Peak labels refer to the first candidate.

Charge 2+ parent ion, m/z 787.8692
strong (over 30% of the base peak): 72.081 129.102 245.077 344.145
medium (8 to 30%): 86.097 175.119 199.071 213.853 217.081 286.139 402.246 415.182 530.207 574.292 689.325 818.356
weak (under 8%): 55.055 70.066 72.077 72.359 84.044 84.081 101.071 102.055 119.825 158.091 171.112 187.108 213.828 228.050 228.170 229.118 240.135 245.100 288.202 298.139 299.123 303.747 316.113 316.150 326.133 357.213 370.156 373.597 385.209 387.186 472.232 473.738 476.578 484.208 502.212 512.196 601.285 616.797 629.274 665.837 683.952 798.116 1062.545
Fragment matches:
175.12  y1 +R
288.20  y2 +I
402.25  y3 +N
574.29  y5 +GD
689.33  y6 +D
818.36  y7 +E
473.74  y8^2+ +K
665.84  y12^2+
245.08  b2 +N[+0.9840]E
344.15  b3 +V
415.18  b4 +A
530.21  b5 +D
629.27  b6 +V
158.09  y1-NH3
228.05  b2-NH3
326.13  b3-H2O
512.20  b5-H2O
217.08  a2
316.15  a3
387.19  a4
502.21  a5
601.29  a6
171.11  int(VA)
228.17  int(VK)
229.12  int(EV)
286.14  int(VAD)
357.21  int(VKE)
385.21  int(VADV)
72.08  Imm-V
84.04  Imm-E-H2O
84.08  Imm-K-NH3
86.10  Imm-L/I
102.06  Imm-E
Peptide call: N[+0.9840]EVADVKEDGDNIR
Est. probability: 98%
PTMs: deamidation on N1; Chemical formula: C63H103N19O28; Theoretical neutral mass: 1573.7220 Da; Explained intensity: 76%; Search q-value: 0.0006; Protein match: Large ribosomal subunit protein bL17 (rplQ, A0A3F3H1Z6); Position in protein: 68-81; Precursor neutral mass: 1573.724 Da; Order not fixed by the main ion series: N1-E2, G10-D11

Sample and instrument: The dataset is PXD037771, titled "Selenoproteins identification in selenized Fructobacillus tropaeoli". Species: Fructobacillus tropaeoli. Sample conditions: strain: CRL 2034; material: cell-free extract; medium: MRSf; time: 24 h growth; extract: size-exclusion chromatography selenium peak fraction, trypsin digest. Digested with trypsin. Which instrument and fragmentation? Q Exactive HF and HCD.